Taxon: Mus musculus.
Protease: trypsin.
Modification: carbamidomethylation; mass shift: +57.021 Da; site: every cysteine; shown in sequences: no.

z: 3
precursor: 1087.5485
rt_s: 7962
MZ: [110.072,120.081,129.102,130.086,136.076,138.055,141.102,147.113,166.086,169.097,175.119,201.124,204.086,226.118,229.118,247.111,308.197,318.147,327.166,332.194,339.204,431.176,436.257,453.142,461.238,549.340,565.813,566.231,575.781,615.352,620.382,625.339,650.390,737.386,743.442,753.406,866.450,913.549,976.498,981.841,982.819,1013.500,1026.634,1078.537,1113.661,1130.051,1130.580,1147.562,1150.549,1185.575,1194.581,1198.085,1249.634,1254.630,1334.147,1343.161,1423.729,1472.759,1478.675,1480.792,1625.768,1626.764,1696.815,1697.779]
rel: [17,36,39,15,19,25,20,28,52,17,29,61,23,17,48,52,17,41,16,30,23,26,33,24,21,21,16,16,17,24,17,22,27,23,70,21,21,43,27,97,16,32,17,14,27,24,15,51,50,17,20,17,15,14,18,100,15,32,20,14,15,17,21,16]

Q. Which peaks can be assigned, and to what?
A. imm. H at 110.072; imm. F at 120.081; y1-H2O at 129.102; y1-NH3 at 130.086; imm. Y at 136.076; y1 at 147.113; b2 at 247.111; internal PPL at 308.197; b3 at 318.147; internal TPQ at 327.166; y3 at 332.194; internal PLQ at 339.204; internal PPLQ at 436.257; y4 at 461.238; internal PPLQI at 549.340; y9 2+ at 575.781; b6 at 625.339; internal PPLQIT at 650.390; y6 at 737.386; b7 at 753.406; y26 3+ at 981.841; y8 at 1013.500; y20 2+ at 1147.562; y9 at 1150.549; y21 2+ at 1198.085; y10 at 1249.634; y22 2+ at 1254.630; y25 2+ at 1423.729; y13 at 1625.768; y13 13C at 1626.764; y14 at 1696.815

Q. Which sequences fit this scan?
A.
  VM[Oxidation]APPLQITPQTATVAFDNVHFEYIEGQK	very high, 99%